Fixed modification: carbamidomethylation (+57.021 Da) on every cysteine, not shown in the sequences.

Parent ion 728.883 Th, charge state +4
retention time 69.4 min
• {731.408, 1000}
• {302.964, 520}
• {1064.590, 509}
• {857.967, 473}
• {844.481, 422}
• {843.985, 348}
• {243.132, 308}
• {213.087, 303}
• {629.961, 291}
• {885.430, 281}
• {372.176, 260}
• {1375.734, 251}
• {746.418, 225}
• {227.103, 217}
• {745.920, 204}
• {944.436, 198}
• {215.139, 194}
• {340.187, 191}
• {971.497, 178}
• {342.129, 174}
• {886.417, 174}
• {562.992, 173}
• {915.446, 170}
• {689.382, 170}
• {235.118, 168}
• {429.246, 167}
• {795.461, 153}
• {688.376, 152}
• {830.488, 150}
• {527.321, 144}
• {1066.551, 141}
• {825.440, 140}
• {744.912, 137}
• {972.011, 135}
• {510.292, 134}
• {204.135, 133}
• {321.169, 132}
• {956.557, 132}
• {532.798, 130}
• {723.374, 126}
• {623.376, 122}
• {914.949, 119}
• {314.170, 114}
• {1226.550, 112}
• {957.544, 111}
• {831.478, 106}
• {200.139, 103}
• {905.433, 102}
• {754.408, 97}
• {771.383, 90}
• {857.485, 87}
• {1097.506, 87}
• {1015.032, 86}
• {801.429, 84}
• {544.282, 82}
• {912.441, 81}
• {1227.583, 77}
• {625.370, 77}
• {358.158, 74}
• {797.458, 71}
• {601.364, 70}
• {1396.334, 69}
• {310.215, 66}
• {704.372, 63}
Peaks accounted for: 200.14 -> b2, 204.14 -> y2, 310.22 -> int PVL, 314.17 -> int LEA, 342.13 -> int PDE, 358.16 -> int IED, 510.29 -> b5-NH3, 527.32 -> b5, 532.80 -> y10++, 562.99 -> y16+++, 623.38 -> int PVLEAL, 689.38 -> y13++, 731.41 -> y7, 745.92 -> y14++, 746.42 -> y14++ isotope, 771.38 -> b7, 795.46 -> y15++, 830.49 -> y8, 843.99 -> y16++, 844.48 -> y16++ isotope, 885.43 -> b8, 1064.59 -> y10, 1097.51 -> b10, 1226.55 -> b11
Possible peptides:
1. AKDVIEDNPDEPVLEALPHVPPSFVGK, confident
Modifications: none
Bonds covered: 13 of 26
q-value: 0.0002
Protein match: DBF4-type zinc finger-containing protein 2 (ZDBF2, Q9HCK1)
Protein's organism: Homo sapiens
Precursor neutral mass: 2911.503 Da

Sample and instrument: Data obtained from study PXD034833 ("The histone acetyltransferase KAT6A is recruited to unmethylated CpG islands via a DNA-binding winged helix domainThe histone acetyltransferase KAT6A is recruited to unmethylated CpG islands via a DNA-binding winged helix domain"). In terms of species, the sample is from Homo sapiens. Affinity purification–mass spectrometry to identify interaction partners of the histone acetyltransferase KAT6A. FLAG-HA-tagged wild-type KAT6A, a winged helix WH1 KQ-AA DNA-binding mutant and a FLAG-HA-GFP control were stably expressed in HEK293 cells and immunoprecipitated, in biological triplicates. Digest: trypsin. Acquisition: HCD on Q Exactive HF.